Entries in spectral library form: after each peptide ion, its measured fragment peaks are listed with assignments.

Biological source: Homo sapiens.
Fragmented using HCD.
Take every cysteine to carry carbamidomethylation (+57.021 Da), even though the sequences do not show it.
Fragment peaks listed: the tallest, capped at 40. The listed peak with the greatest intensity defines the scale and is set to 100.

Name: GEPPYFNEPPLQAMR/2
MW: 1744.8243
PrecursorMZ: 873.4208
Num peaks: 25
136.075 3 immonium Y
175.119 2 y1
233.128 2
294.951 2
313.026 1
358.175 3 int PPY
377.199 1 y3
404.712 2
505.249 2 y4
731.864 1 y12^2+
732.355 1
747.415 1
748.331 5 int PPYFNE
771.881 3 y13-NH3^2+
772.370 2
780.386 100 y13^2+
812.445 25 y7
941.486 4 y8
1055.539 8 y9
1056.527 1
1133.162 1
1202.596 6 y10
1340.466 1
1365.667 2 y11
1462.719 5 y12
Estimated probability: 99%

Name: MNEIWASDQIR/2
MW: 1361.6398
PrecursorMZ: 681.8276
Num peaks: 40
102.055 8 immonium E
104.053 47 immonium M
110.071 13
120.081 14
129.102 15
136.076 20
158.092 8 y1-NH3
159.092 20 immonium W
166.735 8
175.119 32 y1
197.129 8
201.069 14
215.139 9
218.095 6 a2
223.487 6
226.083 11 int NE-H2O
229.064 21 b2-NH3
244.093 34 int NE
246.091 90 b2
251.121 7
271.177 11 y2-NH3
279.116 6
331.125 8 int SDQ
339.165 8 int NEI-H2O
357.177 9 int NEI
358.107 19 b3-NH3
375.133 53 b3
416.261 41 y3
424.782 6
481.211 7
531.285 6 y4
618.320 23 y5
647.806 6
689.360 53 y6
875.438 100 y7
950.405 8
988.520 22 y8
988.959 9
1047.628 6
1117.559 10 y9
Estimated probability: 99%

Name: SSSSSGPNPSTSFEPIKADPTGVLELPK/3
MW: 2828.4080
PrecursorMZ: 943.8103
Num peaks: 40
110.072 11
120.081 13 immonium F
129.103 31 y1-H2O
136.076 12
147.077 11 a2
147.113 13 y1
157.061 14 b2-H2O
175.072 19 b2
175.119 13
212.103 23 int PN
226.083 12
226.155 9 y2-H2O
244.093 31 b3-H2O
244.166 56 y2
313.115 10
331.126 13 b4-H2O
357.250 14 y3
400.147 8
457.168 12
525.304 8 int PIKAD
634.369 10 y12^2+
649.282 9 int PSTSFE
739.436 21 y14^2+
780.086 9
796.047 8
846.324 8
921.012 14 y17^2+
933.933 11
953.569 52 y9
971.533 9 y18^2+
972.035 11 y18^2+ isotope
1063.576 100 y20^2+
1068.602 9 y10
1120.601 9 y21^2+
1139.635 14 y11
1169.124 34 y22^2+
1173.582 13
1197.636 34 y23^2+
1241.150 16 y24^2+
1477.867 15 y14
Estimated probability: 99%